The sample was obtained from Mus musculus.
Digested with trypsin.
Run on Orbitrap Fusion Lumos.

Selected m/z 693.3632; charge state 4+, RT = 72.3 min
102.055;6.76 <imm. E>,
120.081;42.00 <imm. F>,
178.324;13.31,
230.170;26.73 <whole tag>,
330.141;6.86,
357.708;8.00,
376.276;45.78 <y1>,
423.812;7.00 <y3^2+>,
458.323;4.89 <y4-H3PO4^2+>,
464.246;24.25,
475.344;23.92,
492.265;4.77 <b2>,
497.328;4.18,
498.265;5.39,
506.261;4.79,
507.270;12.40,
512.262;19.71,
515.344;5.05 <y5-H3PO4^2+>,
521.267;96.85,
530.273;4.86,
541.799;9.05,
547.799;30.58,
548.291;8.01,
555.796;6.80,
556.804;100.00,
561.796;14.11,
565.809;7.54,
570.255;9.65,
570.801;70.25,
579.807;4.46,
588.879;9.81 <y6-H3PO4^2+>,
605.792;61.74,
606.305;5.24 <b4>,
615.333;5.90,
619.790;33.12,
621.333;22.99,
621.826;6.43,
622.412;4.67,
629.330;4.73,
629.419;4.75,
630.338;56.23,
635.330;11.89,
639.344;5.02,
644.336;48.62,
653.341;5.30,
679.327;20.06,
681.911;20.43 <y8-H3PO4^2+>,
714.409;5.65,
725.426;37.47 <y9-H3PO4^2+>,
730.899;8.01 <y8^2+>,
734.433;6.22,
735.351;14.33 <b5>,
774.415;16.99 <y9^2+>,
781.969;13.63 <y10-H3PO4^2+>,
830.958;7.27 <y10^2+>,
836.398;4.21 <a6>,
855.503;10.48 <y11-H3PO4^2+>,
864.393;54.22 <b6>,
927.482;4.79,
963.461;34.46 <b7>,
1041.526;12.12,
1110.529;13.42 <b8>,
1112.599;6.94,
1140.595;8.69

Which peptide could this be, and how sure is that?
(+229.16)-FDGGEEVFLSGEFNS(+79.97)LK(+229.16)K(+229.16) [firm]